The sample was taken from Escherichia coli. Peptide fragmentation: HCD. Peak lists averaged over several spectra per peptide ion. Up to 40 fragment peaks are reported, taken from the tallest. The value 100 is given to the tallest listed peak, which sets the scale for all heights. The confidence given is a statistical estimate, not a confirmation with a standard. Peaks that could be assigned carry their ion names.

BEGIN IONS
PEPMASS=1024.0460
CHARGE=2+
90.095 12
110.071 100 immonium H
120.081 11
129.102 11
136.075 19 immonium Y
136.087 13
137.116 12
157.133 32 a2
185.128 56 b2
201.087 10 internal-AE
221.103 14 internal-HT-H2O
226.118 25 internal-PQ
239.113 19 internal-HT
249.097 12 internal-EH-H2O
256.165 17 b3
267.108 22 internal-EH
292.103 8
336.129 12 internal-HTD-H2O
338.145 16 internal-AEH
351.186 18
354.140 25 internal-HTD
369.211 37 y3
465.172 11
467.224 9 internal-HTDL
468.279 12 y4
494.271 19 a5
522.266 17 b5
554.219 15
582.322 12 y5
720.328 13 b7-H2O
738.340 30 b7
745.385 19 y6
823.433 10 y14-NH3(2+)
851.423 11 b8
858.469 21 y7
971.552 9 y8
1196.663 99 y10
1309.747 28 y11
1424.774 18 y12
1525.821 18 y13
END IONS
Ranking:
- AIAEHTDLPQILYNVPSR(+10)	99%
PTMs: a heavy SILAC label on R18 | Formula: C85[13C]6H145N21[15N]4O28 | Calculated monoisotopic mass: 2046.0774 Da | Matched intensity: 87% | Source protein: 4-hydroxy-tetrahydrodipicolinate synthase (dapA, P0A6L2)